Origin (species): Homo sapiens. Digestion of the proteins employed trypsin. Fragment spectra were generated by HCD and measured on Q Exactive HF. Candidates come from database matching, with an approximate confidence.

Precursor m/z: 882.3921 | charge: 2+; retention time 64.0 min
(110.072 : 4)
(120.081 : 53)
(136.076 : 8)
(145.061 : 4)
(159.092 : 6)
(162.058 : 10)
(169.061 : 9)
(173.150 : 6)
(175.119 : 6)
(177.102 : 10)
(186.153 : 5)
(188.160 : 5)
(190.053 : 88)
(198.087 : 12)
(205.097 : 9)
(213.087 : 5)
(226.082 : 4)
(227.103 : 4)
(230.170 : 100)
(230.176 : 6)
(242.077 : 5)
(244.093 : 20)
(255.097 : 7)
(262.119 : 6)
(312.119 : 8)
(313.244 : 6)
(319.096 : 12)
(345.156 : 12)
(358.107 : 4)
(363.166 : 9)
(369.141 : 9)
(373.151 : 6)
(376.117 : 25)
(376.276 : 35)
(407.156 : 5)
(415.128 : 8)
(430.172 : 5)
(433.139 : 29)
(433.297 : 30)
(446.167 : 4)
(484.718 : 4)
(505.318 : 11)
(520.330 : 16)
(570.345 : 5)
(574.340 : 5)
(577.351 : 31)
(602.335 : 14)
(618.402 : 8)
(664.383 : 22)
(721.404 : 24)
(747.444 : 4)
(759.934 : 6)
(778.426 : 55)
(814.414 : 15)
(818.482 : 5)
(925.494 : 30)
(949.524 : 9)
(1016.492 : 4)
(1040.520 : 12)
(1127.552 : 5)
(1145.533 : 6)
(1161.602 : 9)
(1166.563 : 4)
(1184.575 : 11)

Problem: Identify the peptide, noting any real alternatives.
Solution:
1. [+42.0106]-M[+15.9949]EGGFGSDFGGSGSGK[+229.1629] - very high

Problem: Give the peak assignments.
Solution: 376.28 y1, 433.30 y2, 520.33 y3, 577.35 y4, 664.38 y5, 721.40 y6, 778.43 y7, 925.49 y8, 1040.52 y9, 1127.55 y10, 1184.58 y11, 190.05 b1, 319.10 b2, 376.12 b3, 433.14 b4, 1166.56 y11-H2O, 255.10 b2-CH4SO, 312.12 b3-CH4SO, 358.11 b3-H2O, 369.14 b4-CH4SO, 415.13 b4-H2O, 162.06 a1, 145.06 int GS, 177.10 int GF-CO, 205.10 int GF, 226.08 int EGG-H2O, 244.09 int EGG, 262.12 int GGF, 407.16 int FGSD, 120.08 Imm-F, 230.17 whole tag

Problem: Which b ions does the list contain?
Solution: b1, b2, b3 and b4.

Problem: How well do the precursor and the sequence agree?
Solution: m/z (calc) = 882.3908; error = +1.4 ppm.